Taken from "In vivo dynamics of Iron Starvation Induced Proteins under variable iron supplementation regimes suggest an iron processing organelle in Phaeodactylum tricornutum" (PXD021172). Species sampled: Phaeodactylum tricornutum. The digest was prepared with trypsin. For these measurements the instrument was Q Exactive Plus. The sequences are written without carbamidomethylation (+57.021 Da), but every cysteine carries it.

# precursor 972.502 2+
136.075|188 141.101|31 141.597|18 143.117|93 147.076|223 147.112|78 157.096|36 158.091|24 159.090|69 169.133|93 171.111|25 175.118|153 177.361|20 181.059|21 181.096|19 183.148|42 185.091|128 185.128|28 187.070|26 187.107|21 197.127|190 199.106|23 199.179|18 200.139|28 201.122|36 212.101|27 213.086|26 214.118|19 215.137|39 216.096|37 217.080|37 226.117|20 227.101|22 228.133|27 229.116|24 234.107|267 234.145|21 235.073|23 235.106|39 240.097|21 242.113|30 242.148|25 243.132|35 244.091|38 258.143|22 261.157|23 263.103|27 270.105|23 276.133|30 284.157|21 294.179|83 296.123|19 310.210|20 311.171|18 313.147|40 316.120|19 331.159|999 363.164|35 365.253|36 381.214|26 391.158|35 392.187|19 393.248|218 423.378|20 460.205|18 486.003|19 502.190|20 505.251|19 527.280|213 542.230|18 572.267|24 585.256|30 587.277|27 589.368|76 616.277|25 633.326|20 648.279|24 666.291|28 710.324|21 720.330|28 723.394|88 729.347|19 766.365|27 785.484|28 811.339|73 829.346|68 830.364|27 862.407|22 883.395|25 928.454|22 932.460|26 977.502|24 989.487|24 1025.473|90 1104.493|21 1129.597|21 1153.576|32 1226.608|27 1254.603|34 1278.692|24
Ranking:
- SM[+15.9949]GVFQYPVPVPVPVPSQ, 0.99
Monoisotopic mass: 1942.9863 Da
Share of listed intensity explained: 62%
Bonds covered: 10 of 17
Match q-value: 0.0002
Protein match: PDZ domain-containing protein (PTTT1_LOCUS6723, A0A8J9WZH8)
Species: Phaeodactylum tricornutum
Measured neutral mass: 1942.989 Da
Stretches of unproven order: S1-M2, G3-V4, F5-Q6, P8-V9, P10-V11, P12-V13, P14-V15
What each peak is:
147.076	y1 +Q
234.107	y2 +S
331.159	y3 +P
527.280	y5 +PV
723.394	y7 +PV
1278.692	y12
235.073	b2 +SM[+15.9949]
391.158	b4 +GV
666.291	b6 +FQ
829.346	b7 +Y
1025.473	b9 +PV
216.096	y2-H2O
217.080	y2-NH3
313.147	y3-H2O
648.279	b6-H2O
811.339	b7-H2O
862.407	b8-CH4SO
1104.493	b10-H2O
157.096	GV internal
169.133	PV-CO internal
185.091	PS internal
197.127	PV internal
276.133	FQ internal
284.157	VPS internal
294.179	PVP internal
393.248	PVPV internal
589.368	PVPVPV internal
136.075	imm(Y)